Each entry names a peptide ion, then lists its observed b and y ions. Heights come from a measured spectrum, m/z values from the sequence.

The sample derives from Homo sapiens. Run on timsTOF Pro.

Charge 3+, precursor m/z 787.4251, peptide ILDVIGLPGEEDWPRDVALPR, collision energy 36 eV
342.202;39% [b3]
441.271;55% [b4]
554.355;39% [b5]
555.314;73% [y9++]
555.361;41% [y5]
611.376;41% [b6]
670.388;35% [y6]
724.460;21% [b7]
770.381;63% [y13++]
818.908;61% [y14++]
875.450;59% [y15++]
903.960;100% [y16++]
923.542;35% [y8]
960.502;34% [y17++]
1010.037;35% [y18++]
1067.550;81% [y19++]

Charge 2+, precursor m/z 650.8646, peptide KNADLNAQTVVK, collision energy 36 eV
429.209;88% [b4]
446.297;69% [y4]
574.356;74% [y5]
645.393;66% [y6]
656.336;52% [b6]
727.373;70% [b7]
759.436;100% [y7]
855.432;58% [b8]
872.520;71% [y8]
956.480;97% [b9]
987.547;60% [y9]
1055.548;36% [b10]
1058.584;26% [y10]
1172.627;59% [y11]

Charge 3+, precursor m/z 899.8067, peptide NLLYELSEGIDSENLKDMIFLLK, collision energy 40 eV
341.218;73% [b3]
520.349;38% [y4]
617.865;39% [y10++]
633.324;24% [b5]
633.433;9% [y5]
725.902;43% [y12++]
746.408;46% [b6]
839.958;47% [y14++]
868.469;40% [y15++]
879.501;13% [y7]
932.990;30% [y16++]
976.506;24% [y17++]
1007.596;52% [y8]
1032.993;16% [b18++]
1033.048;39% [y18++]
1097.569;100% [y19++]
1179.101;52% [y20++]
1235.643;27% [y21++]

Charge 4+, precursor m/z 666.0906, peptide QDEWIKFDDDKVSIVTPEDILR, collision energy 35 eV
371.708;47% [y6++]
401.287;42% [y3]
516.314;29% [y4]
559.215;42% [b4]
589.262;47% [b9++]
645.357;43% [y5]
742.409;100% [y6]
800.433;48% [y14++]
843.457;53% [y7]
942.525;37% [y8]
1142.642;18% [y10]
1420.638;5% [b11]

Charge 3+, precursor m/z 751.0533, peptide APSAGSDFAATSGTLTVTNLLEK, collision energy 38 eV
586.247;60% [b7]
616.366;25% [y5]
717.414;100% [y6]
733.315;40% [b8]
804.352;51% [b9]
816.483;88% [y7]
917.530;40% [y8]
976.437;87% [b11]
1030.614;45% [y9]

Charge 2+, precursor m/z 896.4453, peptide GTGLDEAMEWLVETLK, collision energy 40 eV
216.098;25% [b3]
260.197;14% [y2]
329.182;16% [b4]
361.245;49% [y3]
444.209;45% [b5]
490.287;100% [y4]
573.251;32% [b6]
589.356;72% [y5]
644.289;40% [b7]
702.440;45% [y6]
775.329;42% [b8]
888.519;75% [y7]
904.372;21% [b9]
1017.562;65% [y8]
1090.451;13% [b10]
1148.602;53% [y9]
1203.535;15% [b11]
1219.639;35% [y10]
1302.604;8% [b12]
1348.682;19% [y11]
1463.709;10% [y12]
1532.694;11% [b14]

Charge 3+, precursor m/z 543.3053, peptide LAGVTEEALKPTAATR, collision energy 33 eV
347.204;66% [y3]
372.722;73% [y7++]
519.289;41% [y5]
529.304;100% [y10++]
616.341;75% [y6]
644.349;72% [y12++]
693.883;73% [y13++]
700.351;48% [b7]
722.394;58% [y14++]
727.398;16% [b15++]
744.436;52% [y7]
757.912;59% [y15++]
857.520;59% [y8]
928.557;53% [y9]
1057.600;5% [y10]
1186.643;47% [y11]
1287.690;28% [y12]

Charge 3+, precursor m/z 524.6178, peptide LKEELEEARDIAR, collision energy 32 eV
246.156;16% [y2]
351.206;25% [y6++]
359.240;17% [y3]
371.229;31% [b3]
415.728;25% [y7++]
471.743;15% [b8++]
474.267;12% [y4]
480.249;24% [y8++]
500.271;9% [b4]
536.791;35% [y9++]
601.312;39% [y10++]
613.356;12% [b5]
665.833;100% [y11++]
701.405;18% [y6]
729.881;16% [y12++]
830.448;10% [y7]
942.478;13% [b8]
959.490;7% [y8]